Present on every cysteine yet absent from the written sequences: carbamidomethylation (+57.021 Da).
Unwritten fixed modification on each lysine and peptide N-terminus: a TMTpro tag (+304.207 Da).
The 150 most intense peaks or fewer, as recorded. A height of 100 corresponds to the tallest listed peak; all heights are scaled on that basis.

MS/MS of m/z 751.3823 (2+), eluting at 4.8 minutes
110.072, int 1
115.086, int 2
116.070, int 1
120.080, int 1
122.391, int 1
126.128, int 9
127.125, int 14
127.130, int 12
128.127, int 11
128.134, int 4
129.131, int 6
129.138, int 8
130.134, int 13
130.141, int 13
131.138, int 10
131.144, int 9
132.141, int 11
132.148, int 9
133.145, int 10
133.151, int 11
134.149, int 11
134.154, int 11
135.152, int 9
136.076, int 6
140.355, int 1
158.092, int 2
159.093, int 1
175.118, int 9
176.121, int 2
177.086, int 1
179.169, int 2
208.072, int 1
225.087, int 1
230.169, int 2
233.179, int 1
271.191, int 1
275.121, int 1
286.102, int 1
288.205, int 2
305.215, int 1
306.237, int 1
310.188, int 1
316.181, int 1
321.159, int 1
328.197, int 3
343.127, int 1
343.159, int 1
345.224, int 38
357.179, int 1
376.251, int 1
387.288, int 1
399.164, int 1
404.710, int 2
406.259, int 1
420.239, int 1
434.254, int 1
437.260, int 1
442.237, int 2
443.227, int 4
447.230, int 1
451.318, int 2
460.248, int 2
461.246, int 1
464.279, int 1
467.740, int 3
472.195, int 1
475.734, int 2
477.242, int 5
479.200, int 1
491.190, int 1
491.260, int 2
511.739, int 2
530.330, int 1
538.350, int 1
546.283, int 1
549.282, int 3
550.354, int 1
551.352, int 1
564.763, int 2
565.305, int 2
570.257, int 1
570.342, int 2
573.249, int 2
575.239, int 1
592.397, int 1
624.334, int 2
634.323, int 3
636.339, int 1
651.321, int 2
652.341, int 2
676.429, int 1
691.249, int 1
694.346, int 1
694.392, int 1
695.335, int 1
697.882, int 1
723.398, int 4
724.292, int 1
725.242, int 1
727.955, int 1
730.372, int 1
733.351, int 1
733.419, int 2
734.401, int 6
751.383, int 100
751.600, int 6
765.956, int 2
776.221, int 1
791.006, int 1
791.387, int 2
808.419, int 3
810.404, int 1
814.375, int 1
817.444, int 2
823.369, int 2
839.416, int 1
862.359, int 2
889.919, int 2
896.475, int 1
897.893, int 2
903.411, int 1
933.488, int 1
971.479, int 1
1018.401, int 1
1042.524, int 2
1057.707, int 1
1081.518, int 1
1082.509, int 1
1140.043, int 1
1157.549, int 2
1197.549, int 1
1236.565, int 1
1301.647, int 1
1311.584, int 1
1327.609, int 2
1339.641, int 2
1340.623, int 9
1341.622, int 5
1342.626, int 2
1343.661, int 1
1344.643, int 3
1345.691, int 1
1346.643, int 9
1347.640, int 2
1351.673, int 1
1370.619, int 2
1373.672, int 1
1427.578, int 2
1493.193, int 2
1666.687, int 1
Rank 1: EMSVGYAN[Deamidated]GIR
ID confidence: 0.99
Also possible: n/a
Calculated mass: 1500.7567 Da
Bond coverage: 9 of 10
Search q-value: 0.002
From protein: Pyruvate dehydrogenase phosphatase regulatory subunit, mitochondrial (PDPR, Q8NCN5)
Location: 655-665
Precursor neutral mass: 1500.750 Da
Order not fixed by the main ion series: V4-G5
Assigned peaks: 126.128 tag reporter; 127.125 tag reporter; 127.130 tag reporter; 128.127 tag reporter; 128.134 tag reporter; 129.131 tag reporter; 129.138 tag reporter; 130.134 tag reporter; 130.141 tag reporter; 131.138 tag reporter; 131.144 tag reporter; 132.141 tag reporter; 132.148 tag reporter; 133.145 tag reporter; 133.151 tag reporter; 134.149 tag reporter; 134.154 tag reporter; 135.152 tag reporter; 136.076 Y immonium; 158.092 y1-NH3; 175.118 y1; 176.121 y1 isotope; 288.205 y2; 305.215 tag ion; 328.197 y3-NH3; 345.224 y3; 357.179 internal AN[Deamidated]GI; 406.259 a1; 434.254 b1; 442.237 y4-H2O; 443.227 y4-NH3; 460.248 y4; 565.305 b2; 624.334 a3; 634.323 b3-H2O; 652.341 b3; 694.346 y6; 751.383 precursor++; 808.419 b5; 971.479 b6; 1042.524 b7; 1157.549 b8; 1197.549 b9-NH3

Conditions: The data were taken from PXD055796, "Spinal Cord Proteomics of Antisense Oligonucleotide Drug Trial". Sample species: Homo sapiens. Conditions of this sample: run type: fraction series; material: spinal cord tissue; extract: high-pH reversed-phase peptide fraction; fraction: 56. Enzyme: trypsin. How were the spectra acquired? On Orbitrap Astral, using HCD.